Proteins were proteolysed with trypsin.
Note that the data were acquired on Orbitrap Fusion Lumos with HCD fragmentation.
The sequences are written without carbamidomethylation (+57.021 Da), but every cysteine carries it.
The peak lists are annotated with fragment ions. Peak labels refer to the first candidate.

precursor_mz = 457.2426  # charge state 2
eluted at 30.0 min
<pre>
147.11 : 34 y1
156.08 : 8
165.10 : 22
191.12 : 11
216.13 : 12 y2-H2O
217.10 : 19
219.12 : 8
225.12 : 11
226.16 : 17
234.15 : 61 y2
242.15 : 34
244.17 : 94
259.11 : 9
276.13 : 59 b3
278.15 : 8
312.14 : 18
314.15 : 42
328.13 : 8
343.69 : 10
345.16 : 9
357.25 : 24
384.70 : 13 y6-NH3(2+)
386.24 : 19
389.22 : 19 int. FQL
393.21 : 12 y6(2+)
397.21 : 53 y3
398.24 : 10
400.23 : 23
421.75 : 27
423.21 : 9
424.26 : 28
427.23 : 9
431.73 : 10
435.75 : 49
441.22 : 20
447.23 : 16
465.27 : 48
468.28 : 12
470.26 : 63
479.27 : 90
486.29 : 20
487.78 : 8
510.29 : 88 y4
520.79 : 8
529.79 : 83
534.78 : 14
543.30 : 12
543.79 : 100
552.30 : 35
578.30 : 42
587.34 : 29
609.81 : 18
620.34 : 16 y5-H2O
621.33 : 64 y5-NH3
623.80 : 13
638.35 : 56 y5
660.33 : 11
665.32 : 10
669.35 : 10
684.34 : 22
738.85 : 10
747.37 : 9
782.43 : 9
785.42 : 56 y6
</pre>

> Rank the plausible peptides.
GAFQLYSK
ID confidence: almost certain, 99%
Alternative assignments: none

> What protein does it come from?
F-box only protein 5 (FBXO5, Q9UKT4, Homo sapiens), residues 290 to 297 (shared; other genes: 1).